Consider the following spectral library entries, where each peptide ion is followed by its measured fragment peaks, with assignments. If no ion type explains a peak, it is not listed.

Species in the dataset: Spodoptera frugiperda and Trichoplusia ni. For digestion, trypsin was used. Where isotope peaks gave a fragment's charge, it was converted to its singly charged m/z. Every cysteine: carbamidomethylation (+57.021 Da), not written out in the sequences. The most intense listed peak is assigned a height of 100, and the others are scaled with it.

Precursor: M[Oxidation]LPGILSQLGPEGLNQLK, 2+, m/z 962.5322
- 129.102 28 y1-H2O
- 130.087 17 y1-NH3
- 147.113 29 y1
- 197.129 30 b2-CH4SO
- 233.132 100 a2
- 261.127 61 b2
- 268.166 76 internal LPG
- 381.250 24 internal LPGI
- 502.298 20 y4
- 672.404 25 y6
- 898.501 42 y8
- 955.521 98 y9
- 1068.604 42 y10
- 1283.698 55 y12
- 1396.783 35 y13
Assignment confidence: confident

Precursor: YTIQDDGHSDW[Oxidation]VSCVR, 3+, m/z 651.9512
- 110.072 23 H immonium
- 136.076 100 Y immonium
- 167.093 3 internal GH-CO
- 175.119 18 y1
- 187.144 22 internal TI-CO
- 195.088 6 internal GH
- 197.128 4 internal TI-H2O
- 215.139 4 internal TI
- 237.123 44 a2
- 242.150 6 internal IQ
- 244.093 3 internal QD
- 247.108 18 b2-H2O
- 265.118 24 b2
- 274.187 4 y2
- 360.192 5 b3-H2O
- 397.146 8 internal DGHS
- 425.142 4 internal DDGH
- 434.219 5 y3
- 504.222 3 y4-NH3
- 521.250 28 y4
- 620.320 12 y5
- 779.820 8 y13-H2O++
- 804.381 40 y6-H2O
- 822.392 24 y6
- 937.420 17 y7
- 1006.439 6 y8-H2O
- 1024.451 42 y8
- 1143.501 6 y9-H2O
- 1161.512 14 y9
- 1200.516 5 y10-H2O
- 1218.532 12 y10
- 1315.544 5 y11-H2O
- 1333.557 12 y11
- 1431.566 4 y12-NH3
- 1448.586 17 y12
- 1559.621 31 y13-NH3
- 1576.646 6 y13
- 1671.712 3 y14-H2O
- 1689.725 8 y14
- 1790.776 3 y15
Assignment confidence: fairly confident

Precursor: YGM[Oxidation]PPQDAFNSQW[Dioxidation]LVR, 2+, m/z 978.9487
- 120.081 6 F immonium
- 136.076 5 Y immonium
- 175.119 16 y1
- 195.113 2 internal PP
- 198.124 2 internal PQ-CO
- 221.092 7 b2
- 226.118 5 internal PQ
- 274.187 3 y2
- 304.129 6 b3-CH4SO
- 323.172 6 internal PPQ
- 341.146 5 internal PQD
- 368.127 10 b3
- 387.271 2 y3
- 412.182 2 internal PQDA
- 438.198 12 internal PPQD
- 509.236 3 internal PPQDA
- 588.314 9 y4-NH3
- 605.340 3 y4
- 733.401 3 y5
- 820.430 8 y6
- 917.450 2 y7-NH3
- 934.473 12 y7
- 1081.541 13 y8
- 1152.579 18 y9
- 1267.604 16 y10
- 1377.649 4 y11-H2O
- 1395.664 8 y11
- 1475.692 5 y12-NH3
- 1492.717 36 y12
- 1571.756 5 y13-H2O
- 1589.769 100 y13
- 1672.810 4 y14-CH4SO
Assignment confidence: fairly confident